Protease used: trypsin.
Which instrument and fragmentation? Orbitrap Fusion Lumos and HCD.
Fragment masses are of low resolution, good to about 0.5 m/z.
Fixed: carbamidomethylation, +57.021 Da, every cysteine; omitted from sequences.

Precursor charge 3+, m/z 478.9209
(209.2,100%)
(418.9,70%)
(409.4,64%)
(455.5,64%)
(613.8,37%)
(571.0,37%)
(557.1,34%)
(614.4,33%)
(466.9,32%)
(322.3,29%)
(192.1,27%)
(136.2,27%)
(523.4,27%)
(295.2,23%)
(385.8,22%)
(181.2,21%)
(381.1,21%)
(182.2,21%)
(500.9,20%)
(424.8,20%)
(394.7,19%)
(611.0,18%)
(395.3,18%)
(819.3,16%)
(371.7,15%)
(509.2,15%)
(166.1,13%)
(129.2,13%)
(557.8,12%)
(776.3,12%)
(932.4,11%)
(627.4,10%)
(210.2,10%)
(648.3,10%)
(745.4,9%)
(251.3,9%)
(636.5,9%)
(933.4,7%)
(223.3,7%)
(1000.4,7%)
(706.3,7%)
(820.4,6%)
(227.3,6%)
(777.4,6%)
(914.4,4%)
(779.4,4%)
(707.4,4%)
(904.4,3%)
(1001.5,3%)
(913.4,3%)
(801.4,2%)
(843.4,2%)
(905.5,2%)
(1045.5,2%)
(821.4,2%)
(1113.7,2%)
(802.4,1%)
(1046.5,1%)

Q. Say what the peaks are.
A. imm(Y) 136.2; a2 181.2; b2 209.2; y2 295.2; b3 322.3; b10^3 381.1; b7^2 394.7; b11^3 418.9; y11^3 455.5; y8^2 500.9; y9^2 557.1; b10^2 571.0; y10^2 613.8; b11^2 627.4; y5 648.3; y6 776.3; y6 13C 777.4; y7 913.4; y8 1000.4; y8 13C 1001.5; y9 1113.7

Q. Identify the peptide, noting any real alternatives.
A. AHILSHKESHLY (near certain, 99%)